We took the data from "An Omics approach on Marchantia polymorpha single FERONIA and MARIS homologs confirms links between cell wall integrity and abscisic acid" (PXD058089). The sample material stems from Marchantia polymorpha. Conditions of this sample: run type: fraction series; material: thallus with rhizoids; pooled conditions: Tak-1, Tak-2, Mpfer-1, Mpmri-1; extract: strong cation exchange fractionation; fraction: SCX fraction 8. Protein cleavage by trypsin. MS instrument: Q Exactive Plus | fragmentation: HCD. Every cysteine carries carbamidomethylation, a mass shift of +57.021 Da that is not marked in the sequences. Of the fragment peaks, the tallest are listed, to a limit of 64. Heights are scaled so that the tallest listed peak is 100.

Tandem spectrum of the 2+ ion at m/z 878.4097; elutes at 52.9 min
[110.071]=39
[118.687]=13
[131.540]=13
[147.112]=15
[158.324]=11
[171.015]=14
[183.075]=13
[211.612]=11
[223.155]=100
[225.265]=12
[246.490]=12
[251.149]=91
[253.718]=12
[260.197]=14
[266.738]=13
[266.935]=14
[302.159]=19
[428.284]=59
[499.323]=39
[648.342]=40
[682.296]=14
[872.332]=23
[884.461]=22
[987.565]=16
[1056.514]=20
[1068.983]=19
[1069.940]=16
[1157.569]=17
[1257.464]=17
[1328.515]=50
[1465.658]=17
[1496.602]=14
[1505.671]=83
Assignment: HICGMTGDGVNDAPALK - almost certain
Elemental formula: C72H118N22O25S2
Monoisotopic mass: 1754.8080 Da
Mass error: -1.8 ppm
Intensity explained: 67%
Cleavages seen: 8 of 16
Neutral mass: 1754.805 Da
Order taken from the database: H1-I2, C3-M5, G7-D8, G9-D12, P14-A15
Assignments: a2+ (223.155), b2+ (251.149), y15+ (1505.671), y4+ (428.284), b13+ (1328.515), H immonium (110.071), y5+ (499.323), b8+ (872.332), y9+ (884.461), y11+ (1056.514), y12+ (1157.569), y1+ (147.112), y2+ (260.197), b15+ (1496.602)